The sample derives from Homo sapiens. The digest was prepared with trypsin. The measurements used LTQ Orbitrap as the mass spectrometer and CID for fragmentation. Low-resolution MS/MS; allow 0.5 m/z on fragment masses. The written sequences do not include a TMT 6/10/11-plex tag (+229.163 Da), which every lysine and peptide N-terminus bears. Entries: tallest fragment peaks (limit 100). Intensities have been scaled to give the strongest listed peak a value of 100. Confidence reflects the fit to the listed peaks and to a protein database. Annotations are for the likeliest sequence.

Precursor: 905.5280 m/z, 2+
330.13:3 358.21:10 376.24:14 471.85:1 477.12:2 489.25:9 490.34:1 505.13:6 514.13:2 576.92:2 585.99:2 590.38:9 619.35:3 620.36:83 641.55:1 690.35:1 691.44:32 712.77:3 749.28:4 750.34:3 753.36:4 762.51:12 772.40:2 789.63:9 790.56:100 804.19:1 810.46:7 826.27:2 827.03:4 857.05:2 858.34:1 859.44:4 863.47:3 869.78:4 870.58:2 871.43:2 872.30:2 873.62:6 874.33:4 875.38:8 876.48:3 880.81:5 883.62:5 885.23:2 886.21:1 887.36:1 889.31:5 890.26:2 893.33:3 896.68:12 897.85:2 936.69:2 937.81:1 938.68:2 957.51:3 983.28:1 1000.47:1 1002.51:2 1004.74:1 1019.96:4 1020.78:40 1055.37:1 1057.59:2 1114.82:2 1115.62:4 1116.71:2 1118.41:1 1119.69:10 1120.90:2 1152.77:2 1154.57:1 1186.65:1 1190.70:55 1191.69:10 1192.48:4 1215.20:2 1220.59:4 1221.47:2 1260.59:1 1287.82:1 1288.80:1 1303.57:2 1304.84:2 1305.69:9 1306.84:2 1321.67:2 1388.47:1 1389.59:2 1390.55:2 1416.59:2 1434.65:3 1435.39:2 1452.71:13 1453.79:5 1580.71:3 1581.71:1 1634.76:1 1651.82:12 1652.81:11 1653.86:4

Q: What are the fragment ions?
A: 376.24 y1 +K, 489.25 y2 +L, 590.38 y3 +T, 753.36 y4 +Y, 810.46 y5 +G, 1020.78 y7 +LP, 1119.69 y8 +V, 1190.70 y9 +A, 1305.69 y10 +D, 1452.71 y11 +F, 358.21 b1 +Q, 505.13 b2 +F, 620.36 b3 +D, 691.44 b4 +A, 790.56 b5 +V, 1057.59 b8 +LPG, 1220.59 b9 +Y, 1321.67 b10 +T, 1002.51 y7-H2O, 330.13 a1, 762.51 a5, 875.38 a6, 896.68 precursor-H2O(2+), 490.34 y2+i, 1191.69 y9+i, 1221.47 b9+i, 1306.84 y10+i, 1453.79 y11+i

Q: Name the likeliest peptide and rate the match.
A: QFDAVLPGYTLK, 99%